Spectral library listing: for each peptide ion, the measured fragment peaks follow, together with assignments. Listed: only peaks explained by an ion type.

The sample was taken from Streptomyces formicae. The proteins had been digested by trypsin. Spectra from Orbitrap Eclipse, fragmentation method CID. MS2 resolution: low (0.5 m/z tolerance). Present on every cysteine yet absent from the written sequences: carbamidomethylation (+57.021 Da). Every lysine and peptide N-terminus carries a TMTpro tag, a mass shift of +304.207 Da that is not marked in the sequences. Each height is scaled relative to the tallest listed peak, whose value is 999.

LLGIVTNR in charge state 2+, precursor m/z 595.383
418.31	798	b1
531.43	478	b2
586.32	882	precursor-H2O²⁺
659.38	521	y6
701.52	621	b4
772.44	999	y7
800.58	704	b5
901.57	232	b6
1015.62	275	b7
P(correct): 0.99

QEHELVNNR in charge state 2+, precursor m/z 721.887
433.21	322	b1
505.92	252	y8²⁺
562.34	400	b2
615.37	534	y5
681.32	246	b3-H2O
699.46	517	b3
712.77	769	precursor-H2O²⁺
744.40	143	y6
828.43	468	b4
881.51	444	y7
941.53	223	b5
1010.49	999	y8
1040.55	299	b6
1268.62	181	b8
P(correct): 0.99

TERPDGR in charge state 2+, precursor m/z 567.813
232.18	96	y2
480.71	50	b6²⁺
535.28	26	b2
558.88	999	precursor-H2O²⁺
691.41	16	b3
903.50	229	b5
904.50	17	b5 M+1
960.48	18	b6
P(correct): 0.98